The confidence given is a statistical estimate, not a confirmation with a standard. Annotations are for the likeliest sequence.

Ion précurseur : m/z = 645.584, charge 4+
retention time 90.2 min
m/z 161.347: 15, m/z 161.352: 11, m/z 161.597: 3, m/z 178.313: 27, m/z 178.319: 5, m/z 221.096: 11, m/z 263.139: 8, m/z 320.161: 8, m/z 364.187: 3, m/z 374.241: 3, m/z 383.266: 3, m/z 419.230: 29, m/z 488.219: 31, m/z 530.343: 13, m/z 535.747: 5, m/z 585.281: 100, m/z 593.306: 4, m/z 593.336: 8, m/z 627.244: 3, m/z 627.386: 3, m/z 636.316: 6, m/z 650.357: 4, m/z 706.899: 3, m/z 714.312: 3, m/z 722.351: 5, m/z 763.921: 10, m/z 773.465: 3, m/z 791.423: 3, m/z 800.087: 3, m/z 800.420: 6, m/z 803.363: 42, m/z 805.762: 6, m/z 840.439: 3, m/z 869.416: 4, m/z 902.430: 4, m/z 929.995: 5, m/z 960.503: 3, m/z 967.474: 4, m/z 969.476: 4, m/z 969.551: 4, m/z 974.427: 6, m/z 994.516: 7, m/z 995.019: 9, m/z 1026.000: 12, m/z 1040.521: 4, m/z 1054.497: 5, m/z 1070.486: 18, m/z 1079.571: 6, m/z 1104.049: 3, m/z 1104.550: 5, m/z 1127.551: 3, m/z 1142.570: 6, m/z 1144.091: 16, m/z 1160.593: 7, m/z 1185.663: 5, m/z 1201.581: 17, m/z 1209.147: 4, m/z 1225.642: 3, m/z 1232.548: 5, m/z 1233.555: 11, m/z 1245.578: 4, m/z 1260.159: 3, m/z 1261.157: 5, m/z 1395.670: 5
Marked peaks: z5+ = 593.31, z6+ = 722.35, z7+ = 869.42, z9+ = 1054.50, z12+ = 1395.67, z18++ = 1026.00, z19++ = 1104.05, z20++ = 1160.59, b21+++ = 800.09, c3+ = 374.24, c4+ = 530.34, c6+ = 773.47, c10+ = 1185.66, c10++ = 593.34, c11++ = 650.36, c12++ = 706.90, c13++ = 763.92, c16++ = 930.00, c17++ = 994.52, c19++ = 1079.57, c20++ = 1144.09, c21+++ = 805.76, b21+++ M+1 = 800.42, c17++ M+1 = 995.02, z19++ M+1 = 1104.55
Potential peptides:
  DKLRKDDPVTNLNNAFEVAEKY, probability 99%
PTMs: none; Elemental formula: C113H179N31O38; Protein match: Alpha-actinin-4 (ACTN4, O43707); Position in protein: 213-234; Observed mass: 2578.307 Da; Residues whose order the peaks leave open: D1-K2, K5-D6, D7-T10, N14-A15, V18-A19

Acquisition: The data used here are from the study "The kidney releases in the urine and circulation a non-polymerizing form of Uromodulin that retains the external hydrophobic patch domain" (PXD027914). Source organism: Homo sapiens. Sample conditions: method: Orbitrap Fusion Lumos, chymotrypsin digest, EThcD. Cleaved with chymotrypsin. Tandem mass spectra were obtained by EThcD.